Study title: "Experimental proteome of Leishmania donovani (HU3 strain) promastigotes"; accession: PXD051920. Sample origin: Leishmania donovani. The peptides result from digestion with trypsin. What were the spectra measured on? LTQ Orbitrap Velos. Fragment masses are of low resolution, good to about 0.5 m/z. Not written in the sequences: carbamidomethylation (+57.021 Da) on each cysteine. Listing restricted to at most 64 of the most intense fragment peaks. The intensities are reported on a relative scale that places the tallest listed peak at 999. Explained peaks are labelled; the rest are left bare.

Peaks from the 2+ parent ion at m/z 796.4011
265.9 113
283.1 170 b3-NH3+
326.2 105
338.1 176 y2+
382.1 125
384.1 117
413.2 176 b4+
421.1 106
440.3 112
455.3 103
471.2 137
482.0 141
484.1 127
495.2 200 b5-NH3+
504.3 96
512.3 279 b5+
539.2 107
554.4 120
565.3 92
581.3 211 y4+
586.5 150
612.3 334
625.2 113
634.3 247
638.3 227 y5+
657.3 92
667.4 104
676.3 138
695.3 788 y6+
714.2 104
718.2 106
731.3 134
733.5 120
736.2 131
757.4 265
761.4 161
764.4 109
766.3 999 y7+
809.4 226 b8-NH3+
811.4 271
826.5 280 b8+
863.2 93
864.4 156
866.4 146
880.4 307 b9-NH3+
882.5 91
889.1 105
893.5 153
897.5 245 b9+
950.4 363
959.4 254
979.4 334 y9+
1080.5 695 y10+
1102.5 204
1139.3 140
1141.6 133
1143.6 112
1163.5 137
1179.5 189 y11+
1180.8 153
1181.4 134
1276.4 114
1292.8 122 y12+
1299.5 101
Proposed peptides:
#1 NANLVTNVAGGQDYR (prob. 0.99)
Mods: none; Monoisotopic mass: 1590.7750 Da; Precursor mass error: +7.9 ppm; Bonds covered: 9 of 14; Order taken from the database: N1-N3, N7-V8, Q12-D13, Y14-R15